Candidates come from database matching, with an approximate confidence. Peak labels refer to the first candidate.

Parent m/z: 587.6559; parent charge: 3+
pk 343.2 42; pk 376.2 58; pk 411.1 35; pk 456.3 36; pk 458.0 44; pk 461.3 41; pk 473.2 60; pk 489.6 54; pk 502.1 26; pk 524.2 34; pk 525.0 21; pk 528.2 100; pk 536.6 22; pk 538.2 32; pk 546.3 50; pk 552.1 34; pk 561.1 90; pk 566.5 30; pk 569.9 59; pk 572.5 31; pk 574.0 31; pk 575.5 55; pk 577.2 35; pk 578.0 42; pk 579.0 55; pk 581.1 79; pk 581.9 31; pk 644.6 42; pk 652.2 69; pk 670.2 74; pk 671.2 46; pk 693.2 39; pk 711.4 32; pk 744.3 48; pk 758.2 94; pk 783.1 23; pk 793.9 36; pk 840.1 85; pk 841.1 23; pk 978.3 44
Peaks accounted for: 411.1 -> y3 +HVR, 524.2 -> y4 +L, 671.2 -> y5 +F, 758.2 -> y6 +S, 461.3 -> y7²⁺ +Y, 978.3 -> y8 +G, 489.6 -> y8²⁺, 546.3 -> y9²⁺ +L, 458.0 -> b2 +[+229.1629]-ID, 670.2 -> b4 +PD, 783.1 -> b5 +L, 502.1 -> b7²⁺ +GY, 744.3 -> b11²⁺, 793.9 -> b12²⁺ +V, 536.6 -> b8-H2O²⁺, 652.2 -> y11²⁺ or b4-H2O
Proposed sequence: [+229.1629]-IDPDLGYSFLHVR
Confidence in the match: 99%
Modified residues: a TMT 6/10/11-plex tag on the N-terminus
Molecular formula: C79[13C]4H126N19[15N]O22
Monoisotopic mass: 1759.9460 Da
Mass error: -0.1 ppm
Source protein: Frizzled-3 (Fzd3, Q61086)
Protein positions: 171-183
Measured neutral mass: 1759.946 Da
Order not shown by the fragments: I1-D2, P3-D4

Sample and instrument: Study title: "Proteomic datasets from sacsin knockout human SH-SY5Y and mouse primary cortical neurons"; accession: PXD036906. The sample is from Mus musculus. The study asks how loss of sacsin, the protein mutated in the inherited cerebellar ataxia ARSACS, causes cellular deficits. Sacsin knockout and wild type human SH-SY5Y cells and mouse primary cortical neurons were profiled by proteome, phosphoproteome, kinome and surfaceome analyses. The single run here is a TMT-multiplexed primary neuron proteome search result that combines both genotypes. The peptides come from proteins digested with trypsin. The fragmentation method was CID. Fragment tolerance: 0.5 m/z.